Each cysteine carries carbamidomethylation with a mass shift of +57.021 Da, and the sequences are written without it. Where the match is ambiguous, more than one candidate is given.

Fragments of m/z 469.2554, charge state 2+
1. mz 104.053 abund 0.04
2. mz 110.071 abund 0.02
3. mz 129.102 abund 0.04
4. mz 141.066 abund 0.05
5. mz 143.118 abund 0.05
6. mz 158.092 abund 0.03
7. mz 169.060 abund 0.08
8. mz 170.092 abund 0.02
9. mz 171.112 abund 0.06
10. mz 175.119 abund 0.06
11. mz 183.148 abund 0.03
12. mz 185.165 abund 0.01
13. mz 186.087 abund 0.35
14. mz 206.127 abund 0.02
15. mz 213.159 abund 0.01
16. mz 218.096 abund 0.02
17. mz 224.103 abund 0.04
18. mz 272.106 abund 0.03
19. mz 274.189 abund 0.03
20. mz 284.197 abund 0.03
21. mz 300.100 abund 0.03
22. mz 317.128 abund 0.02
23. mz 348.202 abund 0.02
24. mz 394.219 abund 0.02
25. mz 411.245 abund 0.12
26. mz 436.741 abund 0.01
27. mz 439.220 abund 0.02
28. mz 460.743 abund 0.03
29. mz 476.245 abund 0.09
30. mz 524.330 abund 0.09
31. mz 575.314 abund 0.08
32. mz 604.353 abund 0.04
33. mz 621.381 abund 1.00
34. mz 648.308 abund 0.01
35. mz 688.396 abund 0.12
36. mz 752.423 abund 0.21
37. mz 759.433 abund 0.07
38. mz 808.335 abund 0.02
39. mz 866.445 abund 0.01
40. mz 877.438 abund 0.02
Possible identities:
#1 ANMPLHVR, 99%
Formula: C40H68N14O10S
Monoisotopic mass: 936.4964 Da
Precursor mass error: -0.1 ppm
Share of listed intensity explained: 72%
Bond coverage: 6 of 7
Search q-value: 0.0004
Measured neutral mass: 936.496 Da
Fragment assignments:
1. mz 104.053 abund 0.04 <imm(M)>
2. mz 110.071 abund 0.02 <imm(H)>
3. mz 129.102 abund 0.04 <none>
4. mz 141.066 abund 0.05 <none>
5. mz 143.118 abund 0.05 <none>
6. mz 158.092 abund 0.03 <a2>
7. mz 169.060 abund 0.08 <b2-17>
8. mz 170.092 abund 0.02 <none>
9. mz 171.112 abund 0.06 <none>
10. mz 175.119 abund 0.06 <y1>
11. mz 183.148 abund 0.03 <none>
12. mz 185.165 abund 0.01 <none>
13. mz 186.087 abund 0.35 <b2>
14. mz 206.127 abund 0.02 <none>
15. mz 213.159 abund 0.01 <none>
16. mz 218.096 abund 0.02 <none>
17. mz 224.103 abund 0.04 <none>
18. mz 272.106 abund 0.03 <none>
19. mz 274.189 abund 0.03 <y2>
20. mz 284.197 abund 0.03 <none>
21. mz 300.100 abund 0.03 <b3-17>
22. mz 317.128 abund 0.02 <b3>
23. mz 348.202 abund 0.02 <internal PLH>
24. mz 394.219 abund 0.02 <y3-17>
25. mz 411.245 abund 0.12 <y3>
26. mz 436.741 abund 0.01 <none>
27. mz 439.220 abund 0.02 <none>
28. mz 460.743 abund 0.03 <prec-17^2>
29. mz 476.245 abund 0.09 <none>
30. mz 524.330 abund 0.09 <y4>
31. mz 575.314 abund 0.08 <none>
32. mz 604.353 abund 0.04 <y5-17>
33. mz 621.381 abund 1.00 <y5>
34. mz 648.308 abund 0.01 <none>
35. mz 688.396 abund 0.12 <none>
36. mz 752.423 abund 0.21 <y6>
37. mz 759.433 abund 0.07 <none>
38. mz 808.335 abund 0.02 <none>
39. mz 866.445 abund 0.01 <none>
40. mz 877.438 abund 0.02 <none>

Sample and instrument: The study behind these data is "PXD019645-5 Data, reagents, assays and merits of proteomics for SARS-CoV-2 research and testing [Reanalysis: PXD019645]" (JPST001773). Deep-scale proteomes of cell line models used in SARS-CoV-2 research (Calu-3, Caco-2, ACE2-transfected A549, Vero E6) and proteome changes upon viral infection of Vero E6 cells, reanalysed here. Proteins were subjected to digestion with trypsin. What were the spectra measured on? Orbitrap Fusion Lumos.